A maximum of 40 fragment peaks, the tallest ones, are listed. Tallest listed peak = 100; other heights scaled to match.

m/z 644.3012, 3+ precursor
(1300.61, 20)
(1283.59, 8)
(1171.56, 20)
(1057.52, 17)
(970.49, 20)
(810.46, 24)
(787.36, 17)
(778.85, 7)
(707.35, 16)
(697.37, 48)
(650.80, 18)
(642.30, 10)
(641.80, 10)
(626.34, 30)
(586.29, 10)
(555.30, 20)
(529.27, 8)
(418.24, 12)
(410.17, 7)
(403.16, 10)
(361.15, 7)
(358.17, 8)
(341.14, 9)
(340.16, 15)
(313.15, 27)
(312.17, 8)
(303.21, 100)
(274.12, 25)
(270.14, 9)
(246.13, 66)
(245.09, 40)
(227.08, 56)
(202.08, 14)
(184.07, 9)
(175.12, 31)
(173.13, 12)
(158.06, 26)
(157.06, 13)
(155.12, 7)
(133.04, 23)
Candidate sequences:
1. [Carbamyl]-NSLC[Carbamidomethyl]IENSC[Carbamidomethyl]IAAHDKR, 0.99
Modifications: carbamylation on the N-terminus, carbamidomethylation on C4 and carbamidomethylation on C9; Molecular formula: C76H127N27O28S2; Matched intensity: 88%; Protein: Transforming growth factor-beta-induced protein ig-h3 (TGFBI, Q15582); Protein positions: 470-485; Species: Homo sapiens
Peak annotations:
(1300.61, 20) y11
(1283.59, 8) ?
(1171.56, 20) y10
(1057.52, 17) y9
(970.49, 20) y8
(810.46, 24) y7
(787.36, 17) y13++
(778.85, 7) y13-NH3++
(707.35, 16) y12++
(697.37, 48) y6
(650.80, 18) y11++
(642.30, 10) y11-H2O++ 13C
(641.80, 10) y11-H2O++
(626.34, 30) y5
(586.29, 10) ?
(555.30, 20) y4
(529.27, 8) y9++
(418.24, 12) y3
(410.17, 7) ?
(403.16, 10) internal C[Carbamidomethyl]IE
(361.15, 7) internal SLC[Carbamidomethyl]
(358.17, 8) b3
(341.14, 9) b3-NH3
(340.16, 15) b3-H2O
(313.15, 27) ?
(312.17, 8) ?
(303.21, 100) y2
(274.12, 25) internal LC[Carbamidomethyl]
(270.14, 9) ?
(246.13, 66) internal LC[Carbamidomethyl]-CO
(245.09, 40) b2
(227.08, 56) b2-H2O
(202.08, 14) internal NS
(184.07, 9) internal NS-H2O
(175.12, 31) y1
(173.13, 12) ?
(158.06, 26) b1
(157.06, 13) ?
(155.12, 7) ?
(133.04, 23) imm. C(cam)

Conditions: Material from Homo sapiens was analysed. Conditions of this sample: material: lung tissue; clinical group: lung squamous cell carcinoma tumor; method: label-free LC-MS/MS, Q Exactive, basic reversed-phase fractionation; fraction: bRPLC fraction 09. Proteolysis was carried out with trypsin. Tandem mass spectra were obtained by HCD.